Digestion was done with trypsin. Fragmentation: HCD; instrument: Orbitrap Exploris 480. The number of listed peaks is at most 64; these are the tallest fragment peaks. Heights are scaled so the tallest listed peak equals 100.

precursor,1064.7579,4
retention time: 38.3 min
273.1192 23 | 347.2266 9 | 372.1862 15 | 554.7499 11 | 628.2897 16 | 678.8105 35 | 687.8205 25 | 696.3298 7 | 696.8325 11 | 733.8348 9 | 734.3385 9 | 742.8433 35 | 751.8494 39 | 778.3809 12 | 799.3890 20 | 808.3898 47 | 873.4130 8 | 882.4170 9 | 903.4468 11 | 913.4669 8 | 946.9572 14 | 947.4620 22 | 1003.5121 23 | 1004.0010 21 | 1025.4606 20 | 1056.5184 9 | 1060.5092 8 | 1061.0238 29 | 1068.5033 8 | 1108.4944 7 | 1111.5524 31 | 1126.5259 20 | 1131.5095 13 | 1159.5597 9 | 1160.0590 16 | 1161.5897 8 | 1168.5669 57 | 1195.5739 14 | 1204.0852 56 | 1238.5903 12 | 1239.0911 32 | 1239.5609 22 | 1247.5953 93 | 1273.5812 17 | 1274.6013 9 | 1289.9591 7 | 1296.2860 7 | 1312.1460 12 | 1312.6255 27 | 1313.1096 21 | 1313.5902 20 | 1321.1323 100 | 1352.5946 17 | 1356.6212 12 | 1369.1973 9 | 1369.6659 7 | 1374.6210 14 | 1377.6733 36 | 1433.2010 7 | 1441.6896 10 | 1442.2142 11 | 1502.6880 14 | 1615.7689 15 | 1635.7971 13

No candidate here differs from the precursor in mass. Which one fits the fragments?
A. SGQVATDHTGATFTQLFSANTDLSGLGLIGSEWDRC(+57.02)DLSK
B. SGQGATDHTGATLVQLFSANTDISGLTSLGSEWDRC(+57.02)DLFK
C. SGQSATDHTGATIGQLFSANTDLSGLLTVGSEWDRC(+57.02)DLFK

Select A (SGQVATDHTGATFTQLFSANTDLSGLGLIGSEWDRC(+57.02)DLSK). Number of matched b and y ions: 27 for A, 1 for B and 1 for C.

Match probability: 0.99
Peaks accounted for:
b(3)	273.1192
y(3)	347.2266
b(4)	372.1862
b(12)-18^2+	554.7499
b(13)-18^2+	628.2897
b(14)-18^2+	678.8105
b(14)^2+	687.8205
b(15)-18^2+	742.8433
b(15)^2+	751.8494
y(6)	778.3809
b(16)-18^2+	799.3890
b(16)^2+	808.3898
b(17)-17^2+	873.4130
y(16)^2+	903.4468
y(17)^2+	946.9572
y(17)^2+ 13C	947.4620
y(18)^2+	1003.5121
b(11)	1025.4606
precursor-17^4+	1060.5092
y(19)^2+	1061.0238
b(21)^2+	1068.5033
b(12)-18	1108.4944
y(20)^2+	1111.5524
b(12)	1126.5259
y(21)-18^2+	1159.5597
y(21)-17^2+	1160.0590
y(21)^2+	1168.5669
y(22)-17^2+	1195.5739
y(22)^2+	1204.0852
y(23)-18^2+	1238.5903
y(23)-17^2+	1239.0911
y(23)^2+	1247.5953
b(13)	1273.5812
y(24)-18^2+	1312.1460
y(24)-17^2+	1312.6255
y(24)^2+	1321.1323
y(11)	1352.5946
b(14)-18	1356.6212
b(14)	1374.6210
y(25)^2+	1377.6733
y(26)-17^2+	1433.2010
y(26)^2+	1441.6896
b(15)	1502.6880
b(16)	1615.7689
y(14)	1635.7971